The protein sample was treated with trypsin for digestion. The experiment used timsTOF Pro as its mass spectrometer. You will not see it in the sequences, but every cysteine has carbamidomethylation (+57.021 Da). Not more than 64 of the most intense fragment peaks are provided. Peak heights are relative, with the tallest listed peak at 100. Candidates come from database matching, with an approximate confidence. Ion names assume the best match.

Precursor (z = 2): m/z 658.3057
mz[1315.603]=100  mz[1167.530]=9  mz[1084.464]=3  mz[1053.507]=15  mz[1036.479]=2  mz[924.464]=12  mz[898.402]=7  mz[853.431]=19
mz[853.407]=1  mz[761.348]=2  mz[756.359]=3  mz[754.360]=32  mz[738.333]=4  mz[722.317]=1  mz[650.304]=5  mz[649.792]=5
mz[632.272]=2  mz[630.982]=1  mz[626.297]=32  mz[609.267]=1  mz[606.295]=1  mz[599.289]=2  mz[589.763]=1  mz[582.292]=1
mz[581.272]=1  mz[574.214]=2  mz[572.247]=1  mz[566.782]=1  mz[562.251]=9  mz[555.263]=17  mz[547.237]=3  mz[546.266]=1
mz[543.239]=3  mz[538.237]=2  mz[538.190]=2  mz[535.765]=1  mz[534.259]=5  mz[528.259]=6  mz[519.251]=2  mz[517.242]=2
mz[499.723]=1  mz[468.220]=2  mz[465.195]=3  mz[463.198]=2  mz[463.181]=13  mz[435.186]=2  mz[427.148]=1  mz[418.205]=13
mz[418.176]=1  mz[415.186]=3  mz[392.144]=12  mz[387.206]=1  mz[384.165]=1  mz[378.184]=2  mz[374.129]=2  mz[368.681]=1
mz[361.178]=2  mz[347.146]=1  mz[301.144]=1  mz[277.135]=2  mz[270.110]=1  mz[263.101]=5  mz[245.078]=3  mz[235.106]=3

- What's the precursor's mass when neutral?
  1314.597 Da, calculated as (m/z − 1.00728) × 2.

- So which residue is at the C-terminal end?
  R, that is, arginine.

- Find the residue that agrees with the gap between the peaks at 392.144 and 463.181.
  Peak-to-peak difference 71.037; matches alanine (A), residue mass 71.037.

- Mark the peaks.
  y3 = 361.178, y4 = 418.205, y5 = 555.263, y6 = 626.297, y7 = 754.360, y8 = 853.431, y9 = 924.464, y10 = 1053.507, b2 = 263.101, b3 = 392.144, b4 = 463.181, b5 = 562.251, b7 = 761.348, b8 = 898.402, b10 = 1084.464, y5-NH3 = 538.237, y6-NH3 = 609.267, y7-H2O²⁺ = 368.681, y10-NH3 = 1036.479, b3-H2O = 374.129, a2 = 235.106, a4 = 435.186, a5 = 534.259, prec-NH3²⁺ = 649.792, prec = 1315.603, int DE = 245.078

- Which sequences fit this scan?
  FDEAVQAHGEGR, probability 99%

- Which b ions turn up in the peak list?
  b2, b3, b4, b5, b7, b8 and b10.

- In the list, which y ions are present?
  y3, y4, y5, y6, y7, y8, y9 and y10.